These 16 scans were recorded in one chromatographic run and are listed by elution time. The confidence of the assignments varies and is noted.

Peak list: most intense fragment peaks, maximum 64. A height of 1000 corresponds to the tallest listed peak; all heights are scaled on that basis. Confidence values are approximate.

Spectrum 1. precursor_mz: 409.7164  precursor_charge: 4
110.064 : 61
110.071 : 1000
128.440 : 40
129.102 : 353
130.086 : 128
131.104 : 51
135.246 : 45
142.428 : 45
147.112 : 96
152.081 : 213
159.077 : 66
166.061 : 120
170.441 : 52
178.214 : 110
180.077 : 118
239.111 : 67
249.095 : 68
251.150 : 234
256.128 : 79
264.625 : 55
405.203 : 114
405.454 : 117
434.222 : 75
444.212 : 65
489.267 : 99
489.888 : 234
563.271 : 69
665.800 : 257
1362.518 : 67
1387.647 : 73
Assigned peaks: nothing assigned
Peptide: none found

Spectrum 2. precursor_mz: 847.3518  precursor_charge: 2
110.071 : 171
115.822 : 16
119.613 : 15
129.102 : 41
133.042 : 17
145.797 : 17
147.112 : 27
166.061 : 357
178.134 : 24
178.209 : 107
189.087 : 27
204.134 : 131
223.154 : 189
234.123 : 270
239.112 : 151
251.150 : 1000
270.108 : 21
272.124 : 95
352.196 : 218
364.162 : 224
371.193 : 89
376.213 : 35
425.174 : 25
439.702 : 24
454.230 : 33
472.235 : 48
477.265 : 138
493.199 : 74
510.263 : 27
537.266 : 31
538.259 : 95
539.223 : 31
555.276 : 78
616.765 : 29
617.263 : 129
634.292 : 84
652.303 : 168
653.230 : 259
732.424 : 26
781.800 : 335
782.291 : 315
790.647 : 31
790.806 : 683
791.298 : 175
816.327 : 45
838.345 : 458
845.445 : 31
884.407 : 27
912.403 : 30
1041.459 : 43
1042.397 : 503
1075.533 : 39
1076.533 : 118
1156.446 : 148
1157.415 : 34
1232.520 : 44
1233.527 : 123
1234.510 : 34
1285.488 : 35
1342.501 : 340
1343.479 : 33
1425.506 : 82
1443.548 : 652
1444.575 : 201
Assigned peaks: nothing assigned
Peptide: no confident match

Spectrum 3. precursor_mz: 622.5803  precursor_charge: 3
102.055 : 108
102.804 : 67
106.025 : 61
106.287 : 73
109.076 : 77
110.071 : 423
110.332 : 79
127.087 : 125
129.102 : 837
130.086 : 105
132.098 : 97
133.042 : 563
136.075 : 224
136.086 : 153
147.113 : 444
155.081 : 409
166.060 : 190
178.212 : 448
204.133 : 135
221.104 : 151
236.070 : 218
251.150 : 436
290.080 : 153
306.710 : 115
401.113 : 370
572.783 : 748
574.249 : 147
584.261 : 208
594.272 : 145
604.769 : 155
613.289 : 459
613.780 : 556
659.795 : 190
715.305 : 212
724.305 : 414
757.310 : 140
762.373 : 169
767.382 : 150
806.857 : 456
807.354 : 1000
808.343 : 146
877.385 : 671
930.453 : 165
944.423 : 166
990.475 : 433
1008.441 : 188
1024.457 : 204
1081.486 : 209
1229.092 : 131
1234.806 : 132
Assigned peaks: nothing assigned
Peptide: no confident match

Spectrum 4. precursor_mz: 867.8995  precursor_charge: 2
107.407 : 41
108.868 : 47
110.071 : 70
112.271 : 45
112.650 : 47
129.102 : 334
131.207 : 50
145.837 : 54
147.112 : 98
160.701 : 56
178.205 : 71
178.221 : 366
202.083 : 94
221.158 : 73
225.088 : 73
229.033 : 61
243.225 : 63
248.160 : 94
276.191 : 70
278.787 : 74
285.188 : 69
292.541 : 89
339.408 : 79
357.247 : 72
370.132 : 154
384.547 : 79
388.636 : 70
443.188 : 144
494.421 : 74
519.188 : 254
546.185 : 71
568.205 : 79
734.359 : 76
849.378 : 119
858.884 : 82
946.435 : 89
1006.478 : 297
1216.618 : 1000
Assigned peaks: nothing assigned
Peptide: no reliable match

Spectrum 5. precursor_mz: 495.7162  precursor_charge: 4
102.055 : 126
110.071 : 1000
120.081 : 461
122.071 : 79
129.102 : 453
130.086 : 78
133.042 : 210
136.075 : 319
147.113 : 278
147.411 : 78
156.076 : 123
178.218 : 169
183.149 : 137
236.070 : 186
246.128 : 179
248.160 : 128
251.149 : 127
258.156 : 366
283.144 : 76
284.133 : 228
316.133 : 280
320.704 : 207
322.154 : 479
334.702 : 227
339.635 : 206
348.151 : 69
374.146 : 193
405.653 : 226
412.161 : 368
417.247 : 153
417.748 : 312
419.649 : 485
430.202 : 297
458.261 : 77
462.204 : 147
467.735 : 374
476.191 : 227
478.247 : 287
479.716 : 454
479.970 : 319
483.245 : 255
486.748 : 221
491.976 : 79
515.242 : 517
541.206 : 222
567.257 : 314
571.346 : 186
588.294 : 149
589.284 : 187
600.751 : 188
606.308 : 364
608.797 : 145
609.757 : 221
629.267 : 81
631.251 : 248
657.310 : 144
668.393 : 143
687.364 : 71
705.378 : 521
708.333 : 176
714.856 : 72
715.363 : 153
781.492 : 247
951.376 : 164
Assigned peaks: nothing assigned
Peptide: not identified

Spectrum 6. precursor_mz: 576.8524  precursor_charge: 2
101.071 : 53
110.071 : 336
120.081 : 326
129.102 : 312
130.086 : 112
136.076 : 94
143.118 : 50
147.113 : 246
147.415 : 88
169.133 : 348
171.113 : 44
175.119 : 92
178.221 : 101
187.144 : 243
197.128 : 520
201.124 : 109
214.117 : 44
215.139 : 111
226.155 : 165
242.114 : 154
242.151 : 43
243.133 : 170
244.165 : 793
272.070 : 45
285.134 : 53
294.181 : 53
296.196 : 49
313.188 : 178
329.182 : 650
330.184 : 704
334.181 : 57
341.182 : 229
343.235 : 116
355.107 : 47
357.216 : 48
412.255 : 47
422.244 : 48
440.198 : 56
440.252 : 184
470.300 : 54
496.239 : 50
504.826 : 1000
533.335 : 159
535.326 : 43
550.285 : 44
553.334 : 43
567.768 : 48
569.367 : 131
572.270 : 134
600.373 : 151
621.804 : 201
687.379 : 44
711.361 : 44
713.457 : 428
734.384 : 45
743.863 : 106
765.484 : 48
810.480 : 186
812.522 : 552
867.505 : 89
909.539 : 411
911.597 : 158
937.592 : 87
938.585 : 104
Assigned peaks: nothing assigned
Peptide: unassigned

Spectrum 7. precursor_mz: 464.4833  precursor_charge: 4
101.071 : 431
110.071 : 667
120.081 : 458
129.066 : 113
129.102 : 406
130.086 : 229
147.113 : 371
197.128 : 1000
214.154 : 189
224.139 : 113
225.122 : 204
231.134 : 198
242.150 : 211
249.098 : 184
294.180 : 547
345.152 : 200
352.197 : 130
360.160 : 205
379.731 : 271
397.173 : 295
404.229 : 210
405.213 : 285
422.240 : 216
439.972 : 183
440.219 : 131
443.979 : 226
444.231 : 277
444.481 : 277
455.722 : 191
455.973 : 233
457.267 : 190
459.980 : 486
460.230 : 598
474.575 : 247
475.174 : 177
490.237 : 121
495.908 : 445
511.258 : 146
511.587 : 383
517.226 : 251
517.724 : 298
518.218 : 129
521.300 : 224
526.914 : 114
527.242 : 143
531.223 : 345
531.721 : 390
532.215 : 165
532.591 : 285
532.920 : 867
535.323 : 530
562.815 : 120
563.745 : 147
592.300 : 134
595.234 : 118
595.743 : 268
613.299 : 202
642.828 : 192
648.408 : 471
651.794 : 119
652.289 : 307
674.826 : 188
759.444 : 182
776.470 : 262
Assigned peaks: nothing assigned
Peptide: unidentified

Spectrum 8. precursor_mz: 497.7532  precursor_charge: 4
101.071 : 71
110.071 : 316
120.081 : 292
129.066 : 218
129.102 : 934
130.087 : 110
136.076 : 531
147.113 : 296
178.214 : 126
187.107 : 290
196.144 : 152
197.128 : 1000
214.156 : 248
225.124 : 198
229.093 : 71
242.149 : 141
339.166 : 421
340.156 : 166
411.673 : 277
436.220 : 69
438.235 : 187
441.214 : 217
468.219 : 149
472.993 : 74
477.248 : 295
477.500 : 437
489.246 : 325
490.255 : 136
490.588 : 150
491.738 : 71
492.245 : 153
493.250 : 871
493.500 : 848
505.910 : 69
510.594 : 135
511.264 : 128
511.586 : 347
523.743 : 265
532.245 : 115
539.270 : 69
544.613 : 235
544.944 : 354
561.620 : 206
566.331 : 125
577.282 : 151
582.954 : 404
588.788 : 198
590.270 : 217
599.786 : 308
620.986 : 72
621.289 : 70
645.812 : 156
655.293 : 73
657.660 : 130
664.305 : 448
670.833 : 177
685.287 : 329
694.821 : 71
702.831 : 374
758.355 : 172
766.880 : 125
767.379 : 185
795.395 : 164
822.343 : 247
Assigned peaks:
m/z 147.113: y1
m/z 441.214: y3
m/z 685.287: y5
m/z 822.343: y6
m/z 411.673: y6 2+
m/z 468.219: y7 2+
m/z 532.245: y8 2+
m/z 588.788: y9 2+
m/z 645.812: y10 2+
m/z 702.831: y11 2+
m/z 766.880: y12 2+
m/z 511.586: y12 3+
m/z 544.613: y13 3+
m/z 582.954: y14 3+
m/z 242.149: b2
m/z 129.102: y1-H2O
m/z 130.087: y1-NH3
m/z 492.245: y4-CH4SO
m/z 621.289: y5-CH4SO
m/z 436.220: y7-CH4SO 2+
m/z 523.743: y8-NH3 2+
m/z 670.833: y11-CH4SO 2+
m/z 758.355: y12-NH3 2+
m/z 225.124: b2-NH3
m/z 339.166: b3-H2O
m/z 340.156: b3-NH3
m/z 438.235: b4-H2O
m/z 566.331: b5-H2O
m/z 795.395: b7-NH3
m/z 101.071: a1
m/z 214.156: a2
m/z 493.250: p-H2O 4+
m/z 493.500: p-NH3 4+
m/z 229.093: NN internal
m/z 110.071: H immonium
m/z 120.081: F immonium
m/z 544.944: y13 3+ M+1
m/z 767.379: y12 2+ M+1
Peptide: QIDVKNNLQIHEDFM[+15.9949]K (0.99)
Molecular formula: C86H138N24O28S
Theoretical neutral mass: 1986.9833 Da
Bond coverage: 12 of 15

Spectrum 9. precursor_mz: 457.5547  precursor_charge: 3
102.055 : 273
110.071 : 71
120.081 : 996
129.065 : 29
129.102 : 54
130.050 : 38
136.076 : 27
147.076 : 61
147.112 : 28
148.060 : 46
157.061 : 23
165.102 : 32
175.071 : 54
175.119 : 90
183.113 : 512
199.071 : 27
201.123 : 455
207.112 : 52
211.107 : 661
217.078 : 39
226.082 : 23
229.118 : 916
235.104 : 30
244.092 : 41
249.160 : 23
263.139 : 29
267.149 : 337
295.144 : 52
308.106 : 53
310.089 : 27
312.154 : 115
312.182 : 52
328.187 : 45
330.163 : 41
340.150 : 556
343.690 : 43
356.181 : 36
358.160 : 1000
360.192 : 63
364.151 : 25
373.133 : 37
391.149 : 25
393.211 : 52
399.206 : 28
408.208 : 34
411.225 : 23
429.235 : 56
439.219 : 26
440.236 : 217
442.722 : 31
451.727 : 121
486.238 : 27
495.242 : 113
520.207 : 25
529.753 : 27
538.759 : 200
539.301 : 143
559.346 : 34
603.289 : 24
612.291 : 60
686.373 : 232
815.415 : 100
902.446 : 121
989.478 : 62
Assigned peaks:
m/z 175.119: y1
m/z 440.236: y3
m/z 539.301: y4
m/z 686.373: y5
m/z 343.690: y5 2+
m/z 815.415: y6
m/z 408.208: y6 2+
m/z 902.446: y7
m/z 451.727: y7 2+
m/z 989.478: y8
m/z 495.242: y8 2+
m/z 538.759: y9 2+
m/z 612.291: y10 2+
m/z 295.144: b2
m/z 399.206: y6-H2O 2+
m/z 442.722: y7-H2O 2+
m/z 486.238: y8-H2O 2+
m/z 529.753: y9-H2O 2+
m/z 603.289: y10-H2O 2+
m/z 267.149: a2
m/z 364.151: SEF internal
m/z 391.149: SSSE internal
m/z 102.055: E immonium
m/z 110.071: H immonium
m/z 120.081: F immonium
Peptide: FFSSSEFVQHR (0.99)
Molecular formula: C63H87N17O18
Theoretical neutral mass: 1369.6415 Da
Bond coverage: 9 of 10

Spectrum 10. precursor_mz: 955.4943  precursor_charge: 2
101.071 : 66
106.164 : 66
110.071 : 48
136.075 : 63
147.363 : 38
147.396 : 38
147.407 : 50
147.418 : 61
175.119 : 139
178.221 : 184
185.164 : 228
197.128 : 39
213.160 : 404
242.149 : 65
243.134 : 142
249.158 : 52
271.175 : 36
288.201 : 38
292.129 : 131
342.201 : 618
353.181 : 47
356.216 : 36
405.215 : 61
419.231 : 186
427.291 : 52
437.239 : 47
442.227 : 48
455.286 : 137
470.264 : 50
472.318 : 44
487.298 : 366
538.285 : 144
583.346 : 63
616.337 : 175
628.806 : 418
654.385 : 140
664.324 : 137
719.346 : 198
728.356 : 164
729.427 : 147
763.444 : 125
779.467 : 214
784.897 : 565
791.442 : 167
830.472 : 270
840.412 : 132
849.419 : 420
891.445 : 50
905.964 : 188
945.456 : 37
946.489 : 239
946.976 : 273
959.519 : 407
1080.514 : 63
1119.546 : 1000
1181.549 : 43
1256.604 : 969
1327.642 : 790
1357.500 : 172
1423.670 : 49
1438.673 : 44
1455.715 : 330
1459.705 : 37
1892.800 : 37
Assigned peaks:
m/z 175.119: y1
m/z 288.201: y2
m/z 487.298: y4
m/z 616.337: y5
m/z 729.427: y6
m/z 830.472: y7
m/z 959.519: y8
m/z 1119.546: y9
m/z 1256.604: y10
m/z 628.806: y10 2+
m/z 1327.642: y11
m/z 664.324: y11 2+
m/z 1455.715: y12
m/z 728.356: y12 2+
m/z 784.897: y13 2+
m/z 849.419: y14 2+
m/z 905.964: y15 2+
m/z 213.160: b2
m/z 342.201: b3
m/z 455.286: b4
m/z 583.346: b5
m/z 654.385: b6
m/z 791.442: b7
m/z 1080.514: b9
m/z 1181.549: b10
m/z 271.175: y2-NH3
m/z 1438.673: y12-NH3
m/z 719.346: y12-H2O 2+
m/z 840.412: y14-H2O 2+
m/z 185.164: a2
m/z 427.291: a4
m/z 763.444: a7
m/z 946.489: p-H2O 2+
m/z 946.976: p-NH3 2+
m/z 242.149: LQ internal
m/z 243.134: LE internal
m/z 356.216: LEL internal
m/z 442.227: ELQA internal
m/z 101.071: Q immonium
m/z 110.071: H immonium
Peptide: VLELQAHC[+57.0215]ETLEAQLR (0.99)
Molecular formula: C81H136N24O27S
Theoretical neutral mass: 1908.9727 Da
Bond coverage: 14 of 15

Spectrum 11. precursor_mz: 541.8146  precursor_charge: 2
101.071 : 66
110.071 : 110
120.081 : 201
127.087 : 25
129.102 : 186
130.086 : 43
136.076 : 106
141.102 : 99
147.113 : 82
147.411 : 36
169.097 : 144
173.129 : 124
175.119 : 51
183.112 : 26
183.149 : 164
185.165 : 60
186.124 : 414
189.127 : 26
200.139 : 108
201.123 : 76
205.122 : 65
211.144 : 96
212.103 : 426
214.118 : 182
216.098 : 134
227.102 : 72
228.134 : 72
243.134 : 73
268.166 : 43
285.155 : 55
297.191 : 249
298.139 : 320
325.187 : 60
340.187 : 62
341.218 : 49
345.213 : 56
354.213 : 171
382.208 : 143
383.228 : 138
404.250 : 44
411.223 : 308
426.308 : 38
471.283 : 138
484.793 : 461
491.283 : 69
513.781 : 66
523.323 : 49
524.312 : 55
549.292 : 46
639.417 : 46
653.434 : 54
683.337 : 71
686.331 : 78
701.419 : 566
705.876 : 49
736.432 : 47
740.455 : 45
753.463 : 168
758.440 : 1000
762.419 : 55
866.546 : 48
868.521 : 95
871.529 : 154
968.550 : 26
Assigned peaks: nothing assigned
Peptide: none found

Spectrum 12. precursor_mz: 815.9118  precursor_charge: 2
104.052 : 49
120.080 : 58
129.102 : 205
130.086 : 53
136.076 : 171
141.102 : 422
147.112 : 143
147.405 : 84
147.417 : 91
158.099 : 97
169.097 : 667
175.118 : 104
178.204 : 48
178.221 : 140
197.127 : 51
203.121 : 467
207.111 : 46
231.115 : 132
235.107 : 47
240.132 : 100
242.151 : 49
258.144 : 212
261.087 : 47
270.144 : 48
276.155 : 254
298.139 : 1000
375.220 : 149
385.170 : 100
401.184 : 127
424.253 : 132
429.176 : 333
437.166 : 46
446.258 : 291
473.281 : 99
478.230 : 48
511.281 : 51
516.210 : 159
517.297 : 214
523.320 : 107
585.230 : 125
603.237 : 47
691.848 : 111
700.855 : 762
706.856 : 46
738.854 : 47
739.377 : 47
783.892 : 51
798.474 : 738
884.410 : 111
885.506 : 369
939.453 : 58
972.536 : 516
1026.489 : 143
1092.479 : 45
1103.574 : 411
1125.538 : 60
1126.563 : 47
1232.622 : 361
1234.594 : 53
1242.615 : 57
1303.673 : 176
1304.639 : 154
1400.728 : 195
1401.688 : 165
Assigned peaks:
m/z 147.112: y1
m/z 276.155: y2
m/z 375.220: y3
m/z 446.258: y4
m/z 517.297: y5
m/z 798.474: y8
m/z 885.506: y9
m/z 972.536: y10
m/z 1103.574: y11
m/z 1232.622: y12
m/z 1303.673: y13
m/z 1400.728: y14
m/z 700.855: y14 2+
m/z 231.115: b2
m/z 129.102: y1-H2O
m/z 130.086: y1-NH3
m/z 258.144: y2-H2O
m/z 691.848: y14-H2O 2+
m/z 203.121: a2
m/z 141.102: PA-CO internal
m/z 169.097: PA internal
m/z 197.127: VP internal
m/z 242.151: AAV internal
m/z 261.087: EM internal
m/z 298.139: PAE internal
m/z 424.253: PALAA internal
m/z 429.176: PAEM internal
m/z 516.210: PAEMS internal
m/z 523.320: PALAAV internal
m/z 603.237: PAEMSS internal
m/z 104.052: M immonium
Peptide: MVPAEMSSPALAAVEK (0.99)
Molecular formula: C70H119N17O23S2
Theoretical neutral mass: 1629.8106 Da
Bond coverage: 12 of 15

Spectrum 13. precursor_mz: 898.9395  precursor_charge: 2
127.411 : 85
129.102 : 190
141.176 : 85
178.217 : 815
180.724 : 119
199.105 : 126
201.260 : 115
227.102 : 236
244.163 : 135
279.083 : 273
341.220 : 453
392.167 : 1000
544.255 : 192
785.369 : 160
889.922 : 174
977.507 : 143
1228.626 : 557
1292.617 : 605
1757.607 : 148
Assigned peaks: nothing assigned
Peptide: not identified

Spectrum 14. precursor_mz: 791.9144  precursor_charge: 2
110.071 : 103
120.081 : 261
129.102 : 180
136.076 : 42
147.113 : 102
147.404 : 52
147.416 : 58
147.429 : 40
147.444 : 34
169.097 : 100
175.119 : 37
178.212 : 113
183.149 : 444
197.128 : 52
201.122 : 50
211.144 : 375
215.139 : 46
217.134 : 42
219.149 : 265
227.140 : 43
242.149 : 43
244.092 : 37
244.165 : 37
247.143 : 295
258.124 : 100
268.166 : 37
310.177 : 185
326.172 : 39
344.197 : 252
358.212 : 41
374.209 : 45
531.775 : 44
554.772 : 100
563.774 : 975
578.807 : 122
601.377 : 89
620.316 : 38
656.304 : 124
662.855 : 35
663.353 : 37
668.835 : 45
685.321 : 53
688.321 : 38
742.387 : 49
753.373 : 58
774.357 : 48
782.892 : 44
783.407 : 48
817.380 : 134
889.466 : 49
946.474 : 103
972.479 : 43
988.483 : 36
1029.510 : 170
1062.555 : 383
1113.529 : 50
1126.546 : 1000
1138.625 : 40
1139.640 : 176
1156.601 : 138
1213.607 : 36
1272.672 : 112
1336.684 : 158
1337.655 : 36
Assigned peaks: nothing assigned
Peptide: not identified

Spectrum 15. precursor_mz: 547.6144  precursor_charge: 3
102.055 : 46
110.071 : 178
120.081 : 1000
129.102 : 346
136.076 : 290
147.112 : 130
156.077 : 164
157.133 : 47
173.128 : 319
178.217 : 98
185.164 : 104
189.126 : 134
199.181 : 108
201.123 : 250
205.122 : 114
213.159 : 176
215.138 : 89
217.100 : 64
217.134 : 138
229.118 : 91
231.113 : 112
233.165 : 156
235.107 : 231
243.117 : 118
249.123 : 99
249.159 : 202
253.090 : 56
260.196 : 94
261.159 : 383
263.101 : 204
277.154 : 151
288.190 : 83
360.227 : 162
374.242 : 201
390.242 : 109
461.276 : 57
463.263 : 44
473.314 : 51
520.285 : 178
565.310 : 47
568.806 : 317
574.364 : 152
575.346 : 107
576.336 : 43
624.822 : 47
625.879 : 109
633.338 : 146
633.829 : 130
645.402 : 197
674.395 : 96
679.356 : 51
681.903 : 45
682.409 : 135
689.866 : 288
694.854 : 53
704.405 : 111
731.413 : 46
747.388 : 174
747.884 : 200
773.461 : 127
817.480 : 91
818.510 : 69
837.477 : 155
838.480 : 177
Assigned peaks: nothing assigned
Peptide: unassigned

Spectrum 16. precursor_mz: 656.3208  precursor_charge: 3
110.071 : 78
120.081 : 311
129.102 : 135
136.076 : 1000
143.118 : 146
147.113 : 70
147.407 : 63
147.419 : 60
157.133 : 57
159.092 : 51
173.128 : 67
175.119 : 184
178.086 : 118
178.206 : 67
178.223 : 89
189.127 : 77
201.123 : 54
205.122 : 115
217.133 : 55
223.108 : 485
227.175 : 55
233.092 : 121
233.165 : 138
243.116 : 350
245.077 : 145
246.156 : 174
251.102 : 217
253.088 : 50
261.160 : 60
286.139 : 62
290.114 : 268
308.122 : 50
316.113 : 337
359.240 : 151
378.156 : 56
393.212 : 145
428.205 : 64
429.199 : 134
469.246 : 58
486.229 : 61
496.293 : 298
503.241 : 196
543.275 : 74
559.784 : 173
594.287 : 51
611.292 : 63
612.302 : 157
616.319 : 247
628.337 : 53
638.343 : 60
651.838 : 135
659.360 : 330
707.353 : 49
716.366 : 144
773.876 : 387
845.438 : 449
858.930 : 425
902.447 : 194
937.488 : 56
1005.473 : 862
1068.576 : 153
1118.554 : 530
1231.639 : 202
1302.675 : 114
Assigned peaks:
m/z 175.119: y1
m/z 246.156: y2
m/z 359.240: y3
m/z 496.293: y4
m/z 659.360: y5
m/z 845.438: y6
m/z 1005.473: y7
m/z 503.241: y7 2+
m/z 1118.554: y8
m/z 559.784: y8 2+
m/z 1231.639: y9
m/z 616.319: y9 2+
m/z 1302.675: y10
m/z 651.838: y10 2+
m/z 716.366: y11 2+
m/z 773.876: y12 2+
m/z 858.930: y14 2+
m/z 902.447: y15 2+
m/z 251.102: b2
m/z 308.122: b3
m/z 707.353: y11-H2O 2+
m/z 233.092: b2-H2O
m/z 290.114: b3-H2O
m/z 223.108: a2
m/z 227.175: LL internal
m/z 245.077: DE internal
m/z 286.139: GID internal
m/z 316.113: DEA internal
m/z 429.199: IDEA internal
m/z 110.071: H immonium
m/z 136.076: Y immonium
m/z 159.092: W immonium
Peptide: YSGIDEALLC[+57.0215]WYHIAR (0.99)
Molecular formula: C90H131N23O25S
Theoretical neutral mass: 1965.9407 Da
Bond coverage: 15 of 15

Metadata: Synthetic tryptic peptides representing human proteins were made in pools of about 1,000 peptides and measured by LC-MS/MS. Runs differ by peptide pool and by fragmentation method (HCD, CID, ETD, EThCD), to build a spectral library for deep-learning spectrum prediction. Recorded for this sample: run type: standard; material: synthetic tryptic peptide pool. MS instrument: Orbitrap Fusion ETD | fragmentation: HCD. Origin: chemical peptide synthesis.